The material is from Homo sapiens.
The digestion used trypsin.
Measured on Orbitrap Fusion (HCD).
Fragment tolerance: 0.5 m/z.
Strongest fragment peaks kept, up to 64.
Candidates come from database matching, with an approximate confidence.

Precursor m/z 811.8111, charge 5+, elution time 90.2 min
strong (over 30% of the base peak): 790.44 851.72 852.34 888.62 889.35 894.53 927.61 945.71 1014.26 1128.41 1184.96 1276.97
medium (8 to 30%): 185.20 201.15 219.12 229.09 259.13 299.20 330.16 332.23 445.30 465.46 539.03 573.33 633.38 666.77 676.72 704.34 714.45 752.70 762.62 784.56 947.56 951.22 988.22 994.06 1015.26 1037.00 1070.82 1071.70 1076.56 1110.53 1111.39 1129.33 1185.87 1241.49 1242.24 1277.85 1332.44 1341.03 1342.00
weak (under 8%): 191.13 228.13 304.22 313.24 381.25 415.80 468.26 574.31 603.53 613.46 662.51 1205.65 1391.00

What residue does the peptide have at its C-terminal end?
K = lysine.

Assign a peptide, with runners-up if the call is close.
M[+15.9949]ALIQMGSVEEAVQALIDLHNHDLGENHHLRVSFSK
Confidence: very high

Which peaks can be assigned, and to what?
381.25: y3; 468.26: y4; 1110.53: y9; 762.62: y13++; 888.62: y15++; 945.71: y16++; 1014.26: y17++; 1070.82: y18++; 714.45: y18+++; 1128.41: y19++; 1184.96: y20++; 790.44: y20+++; 1241.49: y21++; 1276.97: y22++; 851.72: y22+++; 1341.03: y23++; 894.53: y23+++; 927.61: y24+++; 951.22: y25+++; 994.06: y26+++; 1037.00: y27+++; 219.12: b2; 332.23: b3; 445.30: b4; 573.33: b5; 704.34: b6; 947.56: b9; 1076.56: b10; 539.03: b10++; 1205.65: b11; 603.53: b11++; 201.15: b2-H2O; 304.22: a3; 752.70: y19+++ or b14++; 574.31: b5 isotope